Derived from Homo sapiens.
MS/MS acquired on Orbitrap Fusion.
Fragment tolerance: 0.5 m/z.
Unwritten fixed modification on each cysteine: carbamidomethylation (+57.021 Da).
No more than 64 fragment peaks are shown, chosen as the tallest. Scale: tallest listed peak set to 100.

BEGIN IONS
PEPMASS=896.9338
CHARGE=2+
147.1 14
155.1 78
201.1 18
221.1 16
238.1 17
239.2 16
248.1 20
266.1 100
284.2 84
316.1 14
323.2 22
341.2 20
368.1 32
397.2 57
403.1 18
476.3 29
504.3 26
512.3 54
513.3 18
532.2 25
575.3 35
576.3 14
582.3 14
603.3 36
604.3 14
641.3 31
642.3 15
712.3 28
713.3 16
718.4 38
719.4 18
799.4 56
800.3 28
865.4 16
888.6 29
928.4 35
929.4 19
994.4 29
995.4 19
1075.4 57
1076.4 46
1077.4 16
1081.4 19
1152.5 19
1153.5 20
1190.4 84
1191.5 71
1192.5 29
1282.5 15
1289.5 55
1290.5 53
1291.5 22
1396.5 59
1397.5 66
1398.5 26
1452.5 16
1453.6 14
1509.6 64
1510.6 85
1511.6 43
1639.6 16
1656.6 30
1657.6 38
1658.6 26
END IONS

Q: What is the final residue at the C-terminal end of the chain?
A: K, that is, lysine.

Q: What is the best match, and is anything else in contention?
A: K(+8)FGYVDFESAEDLEK(+8) 99%

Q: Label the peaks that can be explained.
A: y1 at 155.1, y3 at 397.2, y4 at 512.3, y5 at 641.3, y6 at 712.3, y7 at 799.4, y8 at 928.4, y9 at 1075.4, y10 at 1190.4, y11 at 1289.5, y12 at 1452.5, y13 at 1509.6, y14 at 1656.6, b3 at 341.2, b4 at 504.3, b5 at 603.3, b6 at 718.4, b7 at 865.4, b8 at 994.4, b9 at 1081.4, b10 at 1152.5, b12 at 1396.5, y14-NH3 at 1639.6, b2-H2O at 266.1, b3-H2O at 323.2, a4 at 476.3, a5 at 575.3, y2 or b2 at 284.2, y4 isotope at 513.3, b5 isotope at 604.3, y5 isotope at 642.3, y6 isotope at 713.3, b6 isotope at 719.4, y7 isotope at 800.3, y8 isotope at 929.4, b8 isotope at 995.4, y9 isotope at 1076.4, y10 isotope at 1191.5, y11 isotope at 1290.5, y12 isotope at 1453.6, y14 isotope at 1657.6

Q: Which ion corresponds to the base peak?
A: m/z 266.1 = b2-H2O; the first 2 residues (KF), charge 1+ after loss of water.